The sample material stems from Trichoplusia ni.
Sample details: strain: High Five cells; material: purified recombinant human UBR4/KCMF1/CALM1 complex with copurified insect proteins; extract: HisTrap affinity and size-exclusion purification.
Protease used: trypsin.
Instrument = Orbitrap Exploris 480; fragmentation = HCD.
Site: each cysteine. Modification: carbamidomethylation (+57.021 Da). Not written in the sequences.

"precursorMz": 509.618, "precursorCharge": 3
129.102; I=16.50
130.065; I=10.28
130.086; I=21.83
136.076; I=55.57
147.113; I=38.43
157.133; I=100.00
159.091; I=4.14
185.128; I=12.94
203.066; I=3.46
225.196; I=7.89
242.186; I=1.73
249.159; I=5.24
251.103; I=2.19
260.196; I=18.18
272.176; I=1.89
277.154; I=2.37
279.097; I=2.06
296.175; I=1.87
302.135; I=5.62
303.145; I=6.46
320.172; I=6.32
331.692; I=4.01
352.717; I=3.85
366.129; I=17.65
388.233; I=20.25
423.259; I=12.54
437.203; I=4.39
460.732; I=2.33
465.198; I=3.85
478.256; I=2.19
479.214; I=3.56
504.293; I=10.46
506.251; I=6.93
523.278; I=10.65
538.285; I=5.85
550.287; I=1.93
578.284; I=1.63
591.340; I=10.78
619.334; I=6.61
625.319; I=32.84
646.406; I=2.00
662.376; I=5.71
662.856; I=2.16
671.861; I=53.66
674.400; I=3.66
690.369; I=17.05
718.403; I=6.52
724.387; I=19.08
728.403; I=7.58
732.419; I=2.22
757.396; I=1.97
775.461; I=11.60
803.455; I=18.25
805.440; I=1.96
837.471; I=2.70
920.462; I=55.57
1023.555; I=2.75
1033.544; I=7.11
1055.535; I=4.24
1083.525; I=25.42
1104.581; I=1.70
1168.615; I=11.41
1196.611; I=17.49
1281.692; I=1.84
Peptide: AIYRWLVSDYIK
Confidence: 0.99
PTMs: none
Calculated mass: 1525.8293 Da
Bond coverage: 10 of 11
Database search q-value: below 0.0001
Protein match: Cleavage and polyadenylation specificity factor 73 isoform X1 (LOC113501978, A0A7E5WG57)
Protein positions: 109-120
Observed mass: 1525.832 Da
Fragment matches:
| m/z | ion |
|---|---|
| 157.13 | a2 |
| 136.08 | imm Y |
| 671.86 | y10++ |
| 147.11 | y1 |
| 625.32 | y5 |
| 130.09 | y1-NH3 |
| 724.39 | y6 |
| 803.46 | b6 |
| 260.20 | y2 |
| 366.13 | int SDY |
| 690.37 | b5 |
| 129.10 | y1-H2O |
| 185.13 | b2 |
| 423.26 | y3 |
| 775.46 | a6 |
| 504.29 | b4 |
| 728.40 | y11++ |
| 506.25 | int YRW |
| 619.33 | int IYRW |
| 320.17 | int YR |
| 538.29 | y4 |
| 662.38 | a5 |
| 302.14 | int VSD |
| 249.16 | int IY-CO |
| 159.09 | imm W |
| 465.20 | int VSDY |
| 479.21 | int SDYI |
| 203.07 | int SD |
| 1023.56 | y8 |
| 837.47 | y7 |
| 277.15 | int IY |
| 251.10 | int DY-CO |
| 662.86 | y10-H2O++ |
| 279.10 | int DY |
| 242.19 | y2-H2O |
| 1104.58 | b9 |